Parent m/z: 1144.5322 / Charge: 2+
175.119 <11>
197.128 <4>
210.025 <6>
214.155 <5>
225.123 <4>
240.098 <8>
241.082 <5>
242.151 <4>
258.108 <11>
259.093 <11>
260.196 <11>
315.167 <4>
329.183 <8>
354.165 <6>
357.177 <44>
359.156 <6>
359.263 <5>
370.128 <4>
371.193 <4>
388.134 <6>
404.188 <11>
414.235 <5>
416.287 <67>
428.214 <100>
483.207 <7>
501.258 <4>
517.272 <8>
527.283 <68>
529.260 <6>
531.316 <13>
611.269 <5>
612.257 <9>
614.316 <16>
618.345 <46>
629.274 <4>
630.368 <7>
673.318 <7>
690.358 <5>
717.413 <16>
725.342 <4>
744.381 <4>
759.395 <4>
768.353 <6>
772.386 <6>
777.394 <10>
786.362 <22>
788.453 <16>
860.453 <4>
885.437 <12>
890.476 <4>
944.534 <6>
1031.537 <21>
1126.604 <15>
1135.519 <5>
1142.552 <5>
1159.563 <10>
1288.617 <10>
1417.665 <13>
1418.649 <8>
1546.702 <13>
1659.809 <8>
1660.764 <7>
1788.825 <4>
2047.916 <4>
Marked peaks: y1 (175.119), y3 (404.188), y4 (517.272), y5 (630.368), y6 (759.395), y7 (860.453), y10 (1159.563), y11 (1288.617), y12 (1417.665), y13 (1546.702), y14 (1659.809), y15 (1788.825), b2 (242.151), b3 (371.193), b5 (629.274), y10-NH3 (1142.552), b2-NH3 (225.123), b3-NH3 (354.165), b4-NH3 (483.207), b5-H2O (611.269), b5-NH3 (612.257), b6-NH3 (725.342), a2 (214.155), prec-H2O++ (1135.519), int EEE-H2O (370.128), int EEE (388.134)
Best hit: QLEEELEEEQGNTELINDR (0.99)
Mods: none
Precursor error: +2.0 ppm
Matched intensity: 22%
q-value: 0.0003
Protein: Myosin-9 (MYH9, P35579)
Precursor neutral mass: 2287.050 Da
Peptide ends: one end was not made by the enzyme

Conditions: The analysed material came from Homo sapiens. The sample: strain: HEK293T; material: cells; genotype: overexpression of GFP-USF2; treatment: GFP-Trap pull-down (bait GFP-USF2); extract: GFP-Trap eluate. The digestion used trypsin. MS/MS on Orbitrap Exploris 240, fragmentation by HCD.